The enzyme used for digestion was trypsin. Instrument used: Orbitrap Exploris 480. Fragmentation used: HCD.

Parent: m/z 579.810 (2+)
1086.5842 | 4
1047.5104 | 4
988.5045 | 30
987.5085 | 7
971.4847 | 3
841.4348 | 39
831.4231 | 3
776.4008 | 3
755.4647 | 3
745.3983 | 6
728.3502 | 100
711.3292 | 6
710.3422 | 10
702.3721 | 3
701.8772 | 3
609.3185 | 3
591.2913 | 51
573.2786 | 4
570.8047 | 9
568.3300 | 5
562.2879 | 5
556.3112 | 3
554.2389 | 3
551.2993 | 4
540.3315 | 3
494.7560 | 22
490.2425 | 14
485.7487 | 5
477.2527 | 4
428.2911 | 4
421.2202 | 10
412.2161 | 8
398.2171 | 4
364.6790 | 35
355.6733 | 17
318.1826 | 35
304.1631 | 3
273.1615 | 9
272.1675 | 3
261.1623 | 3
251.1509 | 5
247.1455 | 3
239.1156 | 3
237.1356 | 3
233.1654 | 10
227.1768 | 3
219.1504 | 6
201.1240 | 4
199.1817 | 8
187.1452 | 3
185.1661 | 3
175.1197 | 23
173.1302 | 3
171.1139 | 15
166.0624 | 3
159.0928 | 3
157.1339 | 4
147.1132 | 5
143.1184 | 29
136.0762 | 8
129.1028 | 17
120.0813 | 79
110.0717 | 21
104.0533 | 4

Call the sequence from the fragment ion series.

The 2+ precursor at m/z 579.810 corresponds to a neutral mass of 1157.605 Da.

y series, C-terminal residue first, counted from water plus a proton (19.018):
y1 175.1197: +156.1019 = R
y2 304.1631: +129.0434 = E
y3 490.2425: +186.0794 = W
y4 591.2913: +101.0488 = T
y5 728.3502: +137.0589 = H
y6 841.4348: +113.0846 = L/I
y7 988.5045: +147.0697 = F
Beyond the last y ion, up to the whole peptide (MH+): 170.11 = a gap consistent with A + V, or G + L/I

b-ion ladder, read starting at the N-terminus, from a single proton (1.007):
b2 171.1139: +170.1066 = a gap consistent with A + V, or G + L/I
b3 318.1826: +147.0687 = F
b5 568.3300: +250.1474 = a gap consistent with H + L/I

Sequence with mass gaps: [170.1066 Da]FLHTWER. Leu and Ile weigh the same, so both are written L.

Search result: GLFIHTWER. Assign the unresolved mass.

170.1066 = GL (calculated 170.106)
Total: 1157.598 Da calculated, 1157.605 Da from the precursor.

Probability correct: 0.99
Annotated peaks:
m/z 728.3502: y5
m/z 120.0813: Imm-F
m/z 591.2913: y4
m/z 841.4348: y6
m/z 318.1826: b3
m/z 364.6790: y5^2
m/z 988.5045: y7
m/z 143.1184: a2
m/z 175.1197: y1
m/z 494.7560: y7^2
m/z 110.0717: Imm-H
m/z 355.6733: y5-H2O^2
m/z 171.1139: b2
m/z 490.2425: y3
m/z 710.3422: y5-H2O
m/z 233.1654: int. LF-CO
m/z 421.2202: y6^2
m/z 570.8047: p-H2O^2
m/z 412.2161: y6-H2O^2
m/z 711.3292: y5-NH3
m/z 251.1509: int. IH
m/z 568.3300: b5
m/z 485.7487: y7-H2O^2
m/z 551.2993: y8^2
m/z 573.2786: y4-H2O
m/z 398.2171: int. FIH
m/z 971.4847: y7-NH3
m/z 540.3315: a5
m/z 304.1631: y2
m/z 261.1623: int. LF
m/z 159.0928: Imm-W
m/z 239.1156: int. HT
m/z 554.2389: int. HTWE